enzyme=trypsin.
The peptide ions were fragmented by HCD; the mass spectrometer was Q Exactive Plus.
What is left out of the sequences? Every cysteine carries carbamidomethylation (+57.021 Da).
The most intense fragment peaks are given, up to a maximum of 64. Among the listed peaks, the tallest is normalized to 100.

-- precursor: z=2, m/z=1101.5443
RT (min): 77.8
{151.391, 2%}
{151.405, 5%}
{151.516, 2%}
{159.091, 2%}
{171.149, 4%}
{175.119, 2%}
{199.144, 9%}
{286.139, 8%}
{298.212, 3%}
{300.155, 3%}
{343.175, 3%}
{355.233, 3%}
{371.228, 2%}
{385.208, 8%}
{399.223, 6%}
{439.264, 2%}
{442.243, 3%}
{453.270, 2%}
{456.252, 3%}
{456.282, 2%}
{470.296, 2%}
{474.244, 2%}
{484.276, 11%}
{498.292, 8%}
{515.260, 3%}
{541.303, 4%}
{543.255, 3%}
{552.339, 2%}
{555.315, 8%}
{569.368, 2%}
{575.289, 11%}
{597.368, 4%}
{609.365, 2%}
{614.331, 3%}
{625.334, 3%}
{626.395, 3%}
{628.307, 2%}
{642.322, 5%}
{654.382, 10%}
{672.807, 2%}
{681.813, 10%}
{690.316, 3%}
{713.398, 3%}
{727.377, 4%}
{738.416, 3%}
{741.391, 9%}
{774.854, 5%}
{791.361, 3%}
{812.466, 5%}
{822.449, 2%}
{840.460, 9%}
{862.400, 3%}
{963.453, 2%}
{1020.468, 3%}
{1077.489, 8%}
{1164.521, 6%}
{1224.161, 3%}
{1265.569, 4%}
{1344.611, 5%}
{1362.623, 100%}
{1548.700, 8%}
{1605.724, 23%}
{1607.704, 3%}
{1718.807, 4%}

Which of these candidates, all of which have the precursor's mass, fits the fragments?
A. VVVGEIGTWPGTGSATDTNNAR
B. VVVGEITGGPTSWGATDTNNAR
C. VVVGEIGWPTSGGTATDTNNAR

Answer C: VVVGEIGWPTSGGTATDTNNAR. Matched ions (b and y): 17 for A, 14 for B and 23 for C.

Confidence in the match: firm, 99%
Peaks accounted for: 1362.623 -> y14+, 1605.724 -> y16+, 575.289 -> y5+, 484.276 -> b5+, 681.813 -> y14++, 654.382 -> b7+, 199.144 -> b2+, 840.460 -> b8+, 385.208 -> internal VVGE, 1077.489 -> y11+, 1548.700 -> y15+, 286.139 -> internal VGE, 399.223 -> internal VGEI, 1164.521 -> y12+, 1344.611 -> y14-H2O+, 774.854 -> y15++, 812.466 -> a8+, 1265.569 -> y13+, 1718.807 -> y17+, 171.149 -> a2+, 791.361 -> y7+, 343.175 -> y3-NH3+, 1020.468 -> y10+, 862.400 -> y8+, 300.155 -> internal GEI, 355.233 -> b4+, 690.316 -> y6+, 298.212 -> b3+, 456.282 -> a5+, 159.091 -> immonium W, 822.449 -> b8-H2O+, 175.119 -> y1+, 474.244 -> y4+, 963.453 -> y9+, 672.807 -> y14-H2O++